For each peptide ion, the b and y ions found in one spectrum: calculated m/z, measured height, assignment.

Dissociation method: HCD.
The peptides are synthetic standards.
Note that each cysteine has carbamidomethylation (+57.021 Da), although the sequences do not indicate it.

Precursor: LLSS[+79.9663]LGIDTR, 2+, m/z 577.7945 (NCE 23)
mz 175.119 abund 60 "y1"
mz 227.175 abund 750 "b2"
mz 276.167 abund 450 "y2"
mz 314.207 abund 100 "b3"
mz 391.194 abund 180 "y3"
mz 464.710 abund 170 "y8²⁺"
mz 504.278 abund 80 "y4"
mz 521.252 abund 200 "y9²⁺"
mz 561.299 abund 740 "y5"
mz 594.290 abund 60 "b5"
mz 674.383 abund 110 "y6"
mz 841.382 abund 140 "y7"
mz 879.422 abund 170 "b8"
mz 928.414 abund 1000 "y8"
mz 1041.498 abund 40 "y9"

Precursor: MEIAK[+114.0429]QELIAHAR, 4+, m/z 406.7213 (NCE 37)
mz 175.119 abund 260 "y1"
mz 192.111 abund 140 "y3²⁺"
mz 227.630 abund 100 "y4²⁺"
mz 246.156 abund 230 "y2"
mz 261.090 abund 310 "b2"
mz 284.172 abund 70 "y5²⁺"
mz 340.714 abund 40 "y6²⁺"
mz 374.174 abund 70 "b3"
mz 383.215 abund 360 "y3"
mz 454.252 abund 1000 "y4"
mz 567.336 abund 470 "y5"
mz 680.420 abund 240 "y6"
mz 809.463 abund 230 "y7"
mz 937.521 abund 210 "y8"

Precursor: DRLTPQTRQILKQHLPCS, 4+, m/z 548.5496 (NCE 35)
mz 106.050 abund 350 "y1"
mz 243.637 abund 10 "b4²⁺"
mz 266.081 abund 260 "y2"
mz 272.135 abund 40 "b2"
mz 292.164 abund 10 "b5²⁺"
mz 363.133 abund 460 "y3"
mz 371.171 abund 10 "y6²⁺"
mz 385.219 abund 30 "b3"
mz 435.219 abund 10 "y7²⁺"
mz 476.217 abund 30 "y4"
mz 484.767 abund 50 "b8²⁺"
mz 486.267 abund 100 "b4"
mz 526.974 abund 20 "b13³⁺"
mz 548.303 abund 240 "y9²⁺"
mz 548.797 abund 470 "b9²⁺"
mz 572.660 abund 670 "b14³⁺"
mz 583.320 abund 10 "b5"
mz 605.339 abund 290 "b10²⁺"
mz 610.355 abund 1000 "b15³⁺"
mz 642.706 abund 90 "b16³⁺"
mz 661.881 abund 130 "b11²⁺"
mz 690.382 abund 20 "y11²⁺"
mz 696.049 abund 100 "b17³⁺"
mz 725.928 abund 50 "b12²⁺"
mz 789.957 abund 30 "b13²⁺"
mz 858.487 abund 20 "b14²⁺"
mz 915.029 abund 30 "b15²⁺"

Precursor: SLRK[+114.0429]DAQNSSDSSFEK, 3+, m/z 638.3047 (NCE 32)
mz 147.113 abund 260 "y1"
mz 201.123 abund 120 "b2"
mz 276.155 abund 180 "y2"
mz 357.224 abund 150 "b3"
mz 357.698 abund 90 "b5²⁺"
mz 393.217 abund 230 "b6²⁺"
mz 423.224 abund 200 "y3"
mz 443.693 abund 10 "y8²⁺"
mz 457.246 abund 250 "b7²⁺"
mz 510.256 abund 180 "y4"
mz 514.268 abund 150 "b8²⁺"
mz 557.784 abund 110 "b9²⁺"
mz 597.288 abund 550 "y5"
mz 599.362 abund 60 "b4"
mz 658.813 abund 30 "b11²⁺"
mz 702.329 abund 20 "b12²⁺"
mz 712.315 abund 520 "y6"
mz 714.389 abund 390 "b5"
mz 785.426 abund 380 "b6"
mz 799.347 abund 1000 "y7"
mz 856.895 abund 90 "y14²⁺"
mz 886.379 abund 940 "y8"
mz 913.485 abund 380 "b7"
mz 1000.422 abund 760 "y9"
mz 1027.528 abund 60 "b8"
mz 1128.480 abund 40 "y10"
mz 1199.517 abund 20 "y11"

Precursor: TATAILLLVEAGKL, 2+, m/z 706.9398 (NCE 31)
mz 132.102 abund 80 "y1"
mz 173.092 abund 710 "b2"
mz 260.197 abund 140 "y2"
mz 274.140 abund 320 "b3"
mz 317.218 abund 220 "y3"
mz 345.177 abund 530 "b4"
mz 388.255 abund 410 "y4"
mz 458.261 abund 370 "b5"
mz 517.298 abund 400 "y5"
mz 534.855 abund 70 "y10²⁺"
mz 571.345 abund 280 "b6"
mz 616.366 abund 490 "y6"
mz 641.392 abund 50 "b13²⁺"
mz 684.429 abund 190 "b7"
mz 729.451 abund 660 "y7"
mz 797.513 abund 60 "b8"
mz 842.535 abund 760 "y8"
mz 896.582 abund 30 "b9"
mz 955.619 abund 1000 "y9"
mz 1068.703 abund 430 "y10"
mz 1139.740 abund 240 "y11"
mz 1240.787 abund 210 "y12"

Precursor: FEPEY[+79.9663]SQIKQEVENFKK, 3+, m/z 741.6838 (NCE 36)
mz 147.113 abund 791 "y1"
mz 275.208 abund 583 "y2"
mz 277.118 abund 1000 "b2"
mz 422.276 abund 236 "y3"
mz 536.319 abund 500 "y4"
mz 665.362 abund 527 "y5"
mz 739.404 abund 83 "y12²⁺"
mz 764.430 abund 458 "y6"
mz 860.919 abund 375 "y13²⁺"
mz 893.473 abund 625 "y7"
mz 925.440 abund 444 "y14²⁺"
mz 973.967 abund 986 "y15²⁺"
mz 1021.531 abund 763 "y8"
mz 1149.626 abund 653 "y9"
mz 1262.710 abund 111 "y10"
mz 1477.801 abund 97 "y12"

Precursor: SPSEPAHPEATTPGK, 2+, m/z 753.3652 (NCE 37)
mz 147.113 abund 220 "y1"
mz 185.092 abund 260 "b2"
mz 204.134 abund 290 "y2"
mz 272.124 abund 160 "b3"
mz 301.187 abund 1000 "y3"
mz 352.185 abund 30 "y7²⁺"
mz 400.711 abund 30 "y8²⁺"
mz 401.167 abund 140 "b4"
mz 402.235 abund 80 "y4"
mz 504.759 abund 40 "y10²⁺"
mz 553.285 abund 80 "y11²⁺"
mz 569.257 abund 60 "b6"
mz 574.320 abund 40 "y6"
mz 706.315 abund 200 "b7"
mz 800.415 abund 340 "y8"
mz 932.411 abund 40 "b9"
mz 937.474 abund 60 "y9"
mz 1003.448 abund 70 "b10"
mz 1008.511 abund 40 "y10"
mz 1104.496 abund 50 "b11"
mz 1105.564 abund 290 "y11"
mz 1205.543 abund 40 "b12"
mz 1321.638 abund 50 "y13"

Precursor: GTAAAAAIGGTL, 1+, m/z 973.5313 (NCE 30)
mz 159.076 abund 33 "b2"
mz 233.150 abund 67 "y2"
mz 301.151 abund 244 "b4"
mz 372.188 abund 267 "b5"
mz 443.225 abund 656 "b6"
mz 460.277 abund 156 "y5"
mz 514.262 abund 1000 "b7"
mz 531.314 abund 111 "y6"
mz 602.351 abund 89 "y7"
mz 627.346 abund 133 "b8"
mz 684.367 abund 78 "b9"

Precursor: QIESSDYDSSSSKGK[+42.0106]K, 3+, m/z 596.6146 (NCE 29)
mz 147.113 abund 70 "y1"
mz 242.150 abund 90 "b2"
mz 317.218 abund 30 "y2"
mz 338.703 abund 30 "y6²⁺"
mz 374.240 abund 120 "y3"
mz 382.219 abund 70 "y7²⁺"
mz 425.735 abund 280 "y8²⁺"
mz 483.249 abund 200 "y9²⁺"
mz 502.335 abund 40 "y4"
mz 564.780 abund 430 "y10²⁺"
mz 589.367 abund 90 "y5"
mz 622.294 abund 320 "y11²⁺"
mz 665.810 abund 620 "y12²⁺"
mz 676.399 abund 160 "y6"
mz 709.326 abund 1000 "y13²⁺"
mz 763.431 abund 170 "y7"
mz 773.847 abund 700 "y14²⁺"
mz 821.366 abund 20 "b15²⁺"
mz 830.389 abund 70 "y15²⁺"
mz 850.463 abund 210 "y8"
mz 965.490 abund 210 "y9"
mz 1128.553 abund 50 "y10"
mz 1243.580 abund 20 "y11"

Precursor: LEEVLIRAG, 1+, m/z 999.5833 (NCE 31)
mz 243.134 abund 260 "b2"
mz 303.178 abund 210 "y3"
mz 372.177 abund 560 "b3"
mz 416.262 abund 120 "y4"
mz 471.245 abund 910 "b4"
mz 529.346 abund 150 "y5"
mz 584.329 abund 660 "b5"
mz 628.414 abund 750 "y6"
mz 697.413 abund 100 "b6"
mz 757.457 abund 1000 "y7"
mz 853.514 abund 640 "b7"
mz 924.551 abund 270 "b8"

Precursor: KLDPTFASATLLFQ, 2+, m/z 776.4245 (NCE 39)
mz 147.076 abund 1000 "y1"
mz 242.186 abund 80 "b2"
mz 294.145 abund 350 "y2"
mz 357.213 abund 390 "b3"
mz 387.213 abund 50 "b7²⁺"
mz 430.729 abund 70 "b8²⁺"
mz 516.772 abund 190 "b10²⁺"
mz 555.314 abund 110 "b5"
mz 573.314 abund 50 "b11²⁺"
mz 702.382 abund 270 "b6"
mz 703.390 abund 80 "b13²⁺"
mz 773.419 abund 380 "b7"
mz 860.451 abund 220 "b8"
mz 931.488 abund 220 "b9"
mz 1032.536 abund 510 "b10"
mz 1145.620 abund 450 "b11"
mz 1258.704 abund 120 "b12"

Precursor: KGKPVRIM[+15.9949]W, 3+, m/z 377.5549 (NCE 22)
mz 186.124 abund 120 "b2"
mz 205.097 abund 370 "y1"
mz 314.219 abund 50 "b3"
mz 333.724 abund 90 "b6²⁺"
mz 352.133 abund 80 "y2"
mz 390.266 abund 40 "b7²⁺"
mz 409.223 abund 100 "y6²⁺"
mz 463.784 abund 1000 "b8²⁺"
mz 465.217 abund 30 "y3"
mz 501.781 abund 300 "y8²⁺"
mz 621.318 abund 100 "y4"
mz 720.386 abund 30 "y5"
mz 817.439 abund 150 "y6"

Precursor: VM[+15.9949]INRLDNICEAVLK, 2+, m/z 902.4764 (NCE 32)
mz 147.113 abund 606 "y1"
mz 247.111 abund 121 "b2"
mz 260.197 abund 1000 "y2"
mz 359.265 abund 212 "y3"
mz 430.302 abund 212 "y4"
mz 486.750 abund 212 "b8²⁺"
mz 543.292 abund 151 "b9²⁺"
mz 559.345 abund 121 "y5"
mz 623.308 abund 121 "b10²⁺"
mz 630.339 abund 121 "b5"
mz 687.829 abund 515 "b11²⁺"
mz 719.376 abund 151 "y6"
mz 723.347 abund 303 "b12²⁺"
mz 743.423 abund 61 "b6"
mz 858.450 abund 273 "b7"
mz 946.503 abund 212 "y8"
mz 972.493 abund 242 "b8"
mz 1085.577 abund 606 "b9"
mz 1174.614 abund 61 "y10"
mz 1245.608 abund 61 "b10"
mz 1374.650 abund 151 "b11"
mz 1445.688 abund 212 "b12"
mz 1544.756 abund 182 "b13"